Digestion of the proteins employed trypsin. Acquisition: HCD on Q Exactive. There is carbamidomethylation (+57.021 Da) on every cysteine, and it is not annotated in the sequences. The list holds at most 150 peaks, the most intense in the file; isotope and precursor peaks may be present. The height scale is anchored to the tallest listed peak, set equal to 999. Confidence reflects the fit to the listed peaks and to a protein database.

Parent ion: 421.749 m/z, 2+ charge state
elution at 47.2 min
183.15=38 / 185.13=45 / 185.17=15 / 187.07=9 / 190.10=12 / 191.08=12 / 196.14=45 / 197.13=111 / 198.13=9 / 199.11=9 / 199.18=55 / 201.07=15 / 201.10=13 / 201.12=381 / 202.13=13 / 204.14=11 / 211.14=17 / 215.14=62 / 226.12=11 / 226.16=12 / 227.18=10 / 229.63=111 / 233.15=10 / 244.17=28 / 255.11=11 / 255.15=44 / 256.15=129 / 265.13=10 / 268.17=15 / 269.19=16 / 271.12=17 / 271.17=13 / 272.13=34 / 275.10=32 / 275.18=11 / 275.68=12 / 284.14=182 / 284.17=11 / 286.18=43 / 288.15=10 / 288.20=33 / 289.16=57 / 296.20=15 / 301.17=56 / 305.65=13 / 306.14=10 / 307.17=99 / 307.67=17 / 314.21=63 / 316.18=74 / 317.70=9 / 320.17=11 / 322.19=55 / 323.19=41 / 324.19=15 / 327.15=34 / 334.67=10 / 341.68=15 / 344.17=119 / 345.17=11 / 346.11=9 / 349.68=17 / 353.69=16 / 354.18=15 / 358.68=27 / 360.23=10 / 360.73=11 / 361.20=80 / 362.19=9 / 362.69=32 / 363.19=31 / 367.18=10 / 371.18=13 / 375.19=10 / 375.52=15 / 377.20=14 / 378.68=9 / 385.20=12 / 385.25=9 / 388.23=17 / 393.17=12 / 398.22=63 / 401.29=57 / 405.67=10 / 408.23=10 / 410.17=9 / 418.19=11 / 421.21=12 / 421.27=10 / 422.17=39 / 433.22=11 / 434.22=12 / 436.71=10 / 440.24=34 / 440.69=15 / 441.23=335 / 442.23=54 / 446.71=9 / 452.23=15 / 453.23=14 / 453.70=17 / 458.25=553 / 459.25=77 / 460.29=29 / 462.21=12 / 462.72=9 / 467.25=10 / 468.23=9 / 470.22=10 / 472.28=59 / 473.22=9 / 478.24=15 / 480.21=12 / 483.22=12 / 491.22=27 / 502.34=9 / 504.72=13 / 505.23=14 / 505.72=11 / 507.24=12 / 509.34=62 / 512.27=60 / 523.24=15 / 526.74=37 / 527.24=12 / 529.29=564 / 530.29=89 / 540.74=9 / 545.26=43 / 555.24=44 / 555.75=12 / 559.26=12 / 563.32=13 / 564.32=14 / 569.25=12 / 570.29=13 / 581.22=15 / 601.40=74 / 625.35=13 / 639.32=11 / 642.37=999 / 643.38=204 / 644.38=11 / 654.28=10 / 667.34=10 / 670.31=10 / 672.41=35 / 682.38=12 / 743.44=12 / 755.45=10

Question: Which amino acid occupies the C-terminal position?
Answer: Arginine, symbol R.

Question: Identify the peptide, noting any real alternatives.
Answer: SLLAPWR
Conf.: fairly high

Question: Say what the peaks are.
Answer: internal LA = 185.13, internal LL-CO = 199.18, b2 = 201.12, b2 13C = 202.13, internal LL = 227.18, internal PW-CO = 256.15, internal PW = 284.14, b3-H2O = 296.20, b3 = 314.21, y2-NH3 = 344.17, y2 = 361.20, y3-H2O = 440.24, y3-NH3 = 441.23, y3-NH3 13C = 442.23, y3 = 458.25, y3 13C = 459.25, y4-NH3 = 512.27, y4 = 529.29, y4 13C = 530.29, y5-NH3 = 625.35, y5 = 642.37, y5 13C = 643.38, y5 13C2 = 644.38

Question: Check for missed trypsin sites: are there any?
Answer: There are none.